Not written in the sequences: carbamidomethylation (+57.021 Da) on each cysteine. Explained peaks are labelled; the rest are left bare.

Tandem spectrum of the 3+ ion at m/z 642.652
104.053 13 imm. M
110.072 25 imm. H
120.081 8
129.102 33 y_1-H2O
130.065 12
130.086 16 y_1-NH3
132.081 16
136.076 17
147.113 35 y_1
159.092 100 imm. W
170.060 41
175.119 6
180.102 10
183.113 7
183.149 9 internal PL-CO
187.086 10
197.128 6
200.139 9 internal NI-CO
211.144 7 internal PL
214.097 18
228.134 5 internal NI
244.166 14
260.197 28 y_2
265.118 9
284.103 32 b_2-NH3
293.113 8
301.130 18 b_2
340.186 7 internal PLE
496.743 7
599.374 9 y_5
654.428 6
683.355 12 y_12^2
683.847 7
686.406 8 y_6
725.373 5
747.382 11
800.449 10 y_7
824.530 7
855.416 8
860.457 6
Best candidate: WNIM[Oxidation]GLEEHNSPLELK
Assignment confidence: fairly high
Modified residues: oxidation on M4
Explained intensity: 61%
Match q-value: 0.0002
Protein match: Complement C5 isoform X1 (c5, A0A1S3PRG9)
Organism: Salmo salar
Residues whose order the peaks leave open: W1-N2, I3-M4, G5-H9, P12-E14

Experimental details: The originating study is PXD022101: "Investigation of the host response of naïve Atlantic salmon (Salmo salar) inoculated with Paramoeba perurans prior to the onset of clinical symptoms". The sample was prepared from Salmo salar. Conditions of this sample: material: blood serum. The digestion used trypsin. Note that the data were acquired on Q Exactive with HCD fragmentation.